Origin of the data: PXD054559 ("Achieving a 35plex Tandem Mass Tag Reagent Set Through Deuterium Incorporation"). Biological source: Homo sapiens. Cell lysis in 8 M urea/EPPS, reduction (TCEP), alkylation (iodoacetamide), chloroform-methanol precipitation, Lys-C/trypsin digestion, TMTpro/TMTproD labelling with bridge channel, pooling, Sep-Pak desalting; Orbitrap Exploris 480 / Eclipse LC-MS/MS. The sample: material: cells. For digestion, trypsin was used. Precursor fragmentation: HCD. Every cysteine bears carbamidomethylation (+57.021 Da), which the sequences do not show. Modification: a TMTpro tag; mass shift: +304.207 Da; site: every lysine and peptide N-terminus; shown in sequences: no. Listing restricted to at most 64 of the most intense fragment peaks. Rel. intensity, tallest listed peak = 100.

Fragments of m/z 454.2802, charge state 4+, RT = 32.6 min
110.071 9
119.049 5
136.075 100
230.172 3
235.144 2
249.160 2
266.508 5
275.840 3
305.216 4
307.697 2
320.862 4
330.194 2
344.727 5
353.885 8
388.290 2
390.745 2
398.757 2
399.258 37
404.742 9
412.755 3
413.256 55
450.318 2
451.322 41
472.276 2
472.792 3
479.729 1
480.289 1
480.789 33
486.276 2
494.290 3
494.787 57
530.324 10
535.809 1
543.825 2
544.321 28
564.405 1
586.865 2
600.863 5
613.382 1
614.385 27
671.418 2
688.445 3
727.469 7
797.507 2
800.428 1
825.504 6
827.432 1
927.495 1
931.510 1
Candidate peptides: {"RLNHYVLYK": "99%"}
Modified residues: only the fixed ones; Theoretical neutral mass: 1813.0860 Da; Mass error: +3.2 ppm; Explained intensity: 72%; Cleavages seen: 6 of 8; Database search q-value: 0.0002; From protein: 26S proteasome non-ATPase regulatory subunit 3 (PSMD3, O43242); Residues: 107-115; Organism: Homo sapiens; Residues whose order the peaks leave open: R1-N3
Ions assigned:
110.071 9 H immonium
119.049 5 none
136.075 100 Y immonium
230.172 3 none
235.144 2 none
249.160 2 none
266.508 5 none
275.840 3 b4(3+)
305.216 4 intact tag
307.697 2 y2(2+)
320.862 4 none
330.194 2 b5(3+)
344.727 5 b3(2+)
353.885 8 none
388.290 2 none
390.745 2 none
398.757 2 none
399.258 37 none
404.742 9 b4-NH3(2+)
412.755 3 none
413.256 55 b4(2+)
450.318 2 none
451.322 41 y1
472.276 2 none
472.792 3 none
479.729 1 none
480.289 1 none
480.789 33 none
486.276 2 b5-NH3(2+)
494.290 3 none
494.787 57 b5(2+)
530.324 10 none
535.809 1 b6-NH3(2+)
543.825 2 none
544.321 28 b6(2+)
564.405 1 none
586.865 2 none
600.863 5 b7(2+)
613.382 1 none
614.385 27 y2
671.418 2 b3-NH3
688.445 3 b3
727.469 7 y3
797.507 2 a4
800.428 1 none
825.504 6 b4
827.432 1 none
927.495 1 none
931.510 1 none